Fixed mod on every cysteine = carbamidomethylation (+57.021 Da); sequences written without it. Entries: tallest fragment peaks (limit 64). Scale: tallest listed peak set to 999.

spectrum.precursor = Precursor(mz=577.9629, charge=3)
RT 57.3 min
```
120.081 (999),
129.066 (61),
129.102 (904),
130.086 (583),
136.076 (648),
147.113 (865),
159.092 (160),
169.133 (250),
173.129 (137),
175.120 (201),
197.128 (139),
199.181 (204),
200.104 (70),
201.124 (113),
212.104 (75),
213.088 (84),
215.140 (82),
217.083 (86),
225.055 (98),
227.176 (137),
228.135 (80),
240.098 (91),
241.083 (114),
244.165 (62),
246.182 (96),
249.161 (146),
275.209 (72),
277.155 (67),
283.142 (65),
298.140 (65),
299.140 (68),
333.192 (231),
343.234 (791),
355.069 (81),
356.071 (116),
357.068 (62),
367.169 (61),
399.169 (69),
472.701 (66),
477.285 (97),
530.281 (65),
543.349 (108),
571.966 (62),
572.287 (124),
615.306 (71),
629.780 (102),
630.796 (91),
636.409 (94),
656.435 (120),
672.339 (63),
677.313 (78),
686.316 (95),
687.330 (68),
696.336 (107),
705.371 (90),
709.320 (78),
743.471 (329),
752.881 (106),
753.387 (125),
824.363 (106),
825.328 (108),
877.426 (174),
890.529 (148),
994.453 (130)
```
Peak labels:
y1 147.113
y2 246.182
y3 343.234
y5 543.349
y6 656.435
y7 743.471
y8 890.529
y1-H2O 129.102
y1-NH3 130.086
b2-H2O 240.098
b2-NH3 241.083
b7-NH3 825.328
b11-H2O^2 629.780
b12-H2O^2 686.316
p-NH3^3 572.287
internal PV-CO 169.133
internal SI-CO 173.129
internal PV 197.128
internal SI 201.124
immonium F 120.081
Best candidate: QEDM(ox)KGHFSISIPVK
How sure: very high
Modifications: oxidation on M4
Organism: Homo sapiens
Neutral mass: 1730.867 Da

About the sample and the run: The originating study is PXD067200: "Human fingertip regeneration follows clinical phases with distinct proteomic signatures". Material from Homo sapiens was analysed. Sample conditions: material: wound fluid; clinical group: fingertip amputation wound; treatment: silicone finger cap. Enzyme: trypsin. Note that the instrument was Q Exactive HF.